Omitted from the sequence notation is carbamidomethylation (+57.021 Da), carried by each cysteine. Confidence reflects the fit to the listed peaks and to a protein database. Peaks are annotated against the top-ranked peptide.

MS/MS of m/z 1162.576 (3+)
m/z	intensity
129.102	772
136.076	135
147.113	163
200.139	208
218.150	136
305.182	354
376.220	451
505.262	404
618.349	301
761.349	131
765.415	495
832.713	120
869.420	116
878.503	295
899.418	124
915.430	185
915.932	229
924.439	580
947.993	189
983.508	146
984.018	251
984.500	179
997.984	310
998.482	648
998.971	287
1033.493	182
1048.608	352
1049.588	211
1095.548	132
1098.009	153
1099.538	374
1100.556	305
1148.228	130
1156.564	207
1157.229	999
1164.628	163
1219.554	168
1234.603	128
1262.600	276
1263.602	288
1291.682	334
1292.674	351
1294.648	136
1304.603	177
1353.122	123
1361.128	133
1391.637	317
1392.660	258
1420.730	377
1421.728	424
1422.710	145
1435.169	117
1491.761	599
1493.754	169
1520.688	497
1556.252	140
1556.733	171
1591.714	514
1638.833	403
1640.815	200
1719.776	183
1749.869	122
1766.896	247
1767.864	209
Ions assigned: y(1) +K = 147.113, y(2) +A = 218.150, y(3) +S = 305.182, y(4) +A = 376.220, y(5) +E = 505.262, y(6) +L = 618.349, y(7) +F = 765.415, y(8) +L = 878.503, y(10) +GL = 1048.608, y(12) +EN = 1291.682, y(13) +E = 1420.730, y(14) +A = 1491.761, y(15) +F = 1638.833, y(16) +Q = 1766.896, y(17)^2 +K = 947.993, y(18)^2 +A = 983.508, y(26)^2 = 1493.754, y(29)^3 +LEA = 1100.556, b(8) = 899.418, b(9) +V = 998.482, b(10) +T = 1099.538, b(11) +Y = 1262.600, b(12) +E = 1391.637, b(13) +E = 1520.688, b(14) +A = 1591.714, b(16)^2 +KQ = 924.439, b(17)^2 +F = 997.984, b(18)^2 +A = 1033.493, b(19)^2 +E = 1098.009, b(21)^2 +EN = 1219.554, b(23)^2 +GL = 1304.603, b(24)^2 +L = 1361.128, y(1)-H2O = 129.102, y(2)-H2O = 200.139, y(16)-NH3 = 1749.869, b(16)-H2O^2 = 915.430, b(16)-NH3^2 = 915.932, a(11) = 1234.603, precursor-H2O^3 = 1156.564, imm(Y) = 136.076, y(18)^2 iso1 = 984.018, b(11) iso1 = 1263.602, y(13) iso1 = 1421.728
Best candidate: ADLEAQRDVTYEEAKQFAEENGLLFLEASAK
Assignment confidence: almost certain
Mods: none
Molecular formula: C153H237N39O54
Calculated monoisotopic mass: 3484.6998 Da
Matched intensity: 74%
Species: Homo sapiens
Neutral mass: 3484.706 Da

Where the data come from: Source organism: Homo sapiens. Conditions of this sample: extract: whole proteome; method: triplex SILAC (light/medium/heavy), basic reversed-phase fractionation, Q Exactive; silac mix: light DMSO, medium lenalidomide 1 uM, heavy lenalidomide 10 uM; fraction: 07. Digested with trypsin. Spectra were acquired by HCD fragmentation.